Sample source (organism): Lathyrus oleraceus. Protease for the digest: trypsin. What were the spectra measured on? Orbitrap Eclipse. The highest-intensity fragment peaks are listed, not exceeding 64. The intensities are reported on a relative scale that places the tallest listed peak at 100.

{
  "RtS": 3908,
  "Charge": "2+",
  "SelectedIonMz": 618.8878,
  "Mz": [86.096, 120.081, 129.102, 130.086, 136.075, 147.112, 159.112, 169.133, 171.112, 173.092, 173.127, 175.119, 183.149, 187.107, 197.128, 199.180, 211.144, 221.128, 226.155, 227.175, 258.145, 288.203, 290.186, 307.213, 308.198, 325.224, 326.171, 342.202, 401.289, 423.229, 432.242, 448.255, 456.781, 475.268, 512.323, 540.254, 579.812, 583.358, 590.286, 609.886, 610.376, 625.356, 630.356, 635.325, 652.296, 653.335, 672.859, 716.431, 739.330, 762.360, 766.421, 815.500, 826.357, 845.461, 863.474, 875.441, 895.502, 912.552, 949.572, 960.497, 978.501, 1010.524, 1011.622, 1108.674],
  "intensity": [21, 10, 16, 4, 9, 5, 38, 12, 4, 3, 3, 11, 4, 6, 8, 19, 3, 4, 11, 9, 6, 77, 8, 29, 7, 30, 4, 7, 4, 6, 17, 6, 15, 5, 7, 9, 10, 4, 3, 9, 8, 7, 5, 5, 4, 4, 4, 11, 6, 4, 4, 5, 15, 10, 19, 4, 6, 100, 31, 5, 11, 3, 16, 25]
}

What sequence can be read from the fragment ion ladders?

With m/z 618.8878 and charge 2+, the precursor has a neutral mass of 1235.761 Da.

y ions read from the C-terminal end; the starting point is water plus a proton (19.018):
y1 175.119: +156.101 = R
y2 288.203: +113.084 = L/I
y ion 716.431: +428.228 = an unread stretch
y ion 815.500: +99.069 = V
y ion 912.552: +97.052 = P
y ion 1011.622: +99.070 = V
y ion 1108.674: +97.052 = P
Intact peptide (MH+) less the final y ion: 128.09 = K

b ions in order from the N-terminus, measured from a proton (1.007):
b2 226.155: +225.148 = a mass that would fit K + P
b3 325.224: +99.069 = V
b ion 949.572: +624.348 = an unread stretch
Between the last b ion and the whole peptide (MH+ - H2O): 269.19 = a mass that would fit L/I + R

What the steps support is KPVPV(428.228 Da)LR; they leave the rest open. Mass does not tell L from I, so L stands for either.

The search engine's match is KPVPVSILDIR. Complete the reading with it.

Gap 428.228 -> SILD (428.227)
Whole peptide: calculated 1235.760 Da, measured 1235.761.

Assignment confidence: 99%
Matched peaks: y1 175.119, y2 288.203, y6 716.431, y7 815.500, y8 912.552, y8²⁺ 456.781, y9 1011.622, y10 1108.674, b2 226.155, b3 325.224, b9 949.572, b3-H2O 307.213, b3-NH3 308.198, prec-H2O²⁺ 609.886, prec-NH3²⁺ 610.376, int(VS-CO) 159.112, int(PV-CO) 169.133, int(VS) 187.107, int(PV) 197.128, int(IL-CO) 199.180, int(IL) 227.175, int(ILD) 342.202, int(PVSILD) 625.356, immonium L/I 86.096